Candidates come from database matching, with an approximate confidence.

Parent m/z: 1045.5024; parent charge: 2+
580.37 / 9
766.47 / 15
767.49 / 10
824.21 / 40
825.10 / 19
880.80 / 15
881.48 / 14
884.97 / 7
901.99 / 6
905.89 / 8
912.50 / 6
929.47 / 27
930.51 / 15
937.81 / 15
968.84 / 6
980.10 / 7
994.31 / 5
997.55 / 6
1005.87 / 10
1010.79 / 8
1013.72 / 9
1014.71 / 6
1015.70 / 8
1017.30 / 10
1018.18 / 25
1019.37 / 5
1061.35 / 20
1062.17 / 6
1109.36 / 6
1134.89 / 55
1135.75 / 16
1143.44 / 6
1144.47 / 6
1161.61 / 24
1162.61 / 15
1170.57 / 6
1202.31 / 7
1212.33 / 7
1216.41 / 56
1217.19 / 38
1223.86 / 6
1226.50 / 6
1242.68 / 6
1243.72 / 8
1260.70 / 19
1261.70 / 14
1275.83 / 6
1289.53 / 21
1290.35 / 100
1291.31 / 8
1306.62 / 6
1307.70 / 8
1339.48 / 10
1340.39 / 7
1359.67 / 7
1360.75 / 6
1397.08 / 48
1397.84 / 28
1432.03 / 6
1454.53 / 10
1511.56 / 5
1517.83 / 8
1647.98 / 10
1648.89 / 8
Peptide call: NDVMLSAVVMTYWTNFAK (99%)
Mods: none
Elemental formula: C95H144N22O27S2
Precursor error: -5.3 ppm
Intensity explained: 20%
Bond coverage: 7 of 17
Residues whose order the peaks leave open: N1-V3, M4-L5, S6-A7, V9-T11, T14-K18
Peak labels: {"580.37": "y5", "766.47": "y6", "881.48": "y15 2+", "929.47": "y7", "930.51": "y7 iso1", "1161.61": "y9 or b11", "1242.68": "y10-H2O", "1243.72": "y10-NH3", "1260.70": "y10", "1261.70": "y10 iso1", "1306.62": "b12-H2O", "1307.70": "b12-NH3", "1359.67": "y11", "1360.75": "y11 iso1", "1517.83": "y13"}

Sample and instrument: Species in the dataset: Mus musculus and Rattus norvegicus. Sample conditions: method: Orbitrap Elite, nanoLC-MS/MS, CID top-10, positive; genotype: wild type; treatment: affinity purification with anti-GluA1-4 antibody mix. Protein cleavage by trypsin. The spectra were recorded with CID fragmentation. Fragment m/z values are accurate only to about 0.5.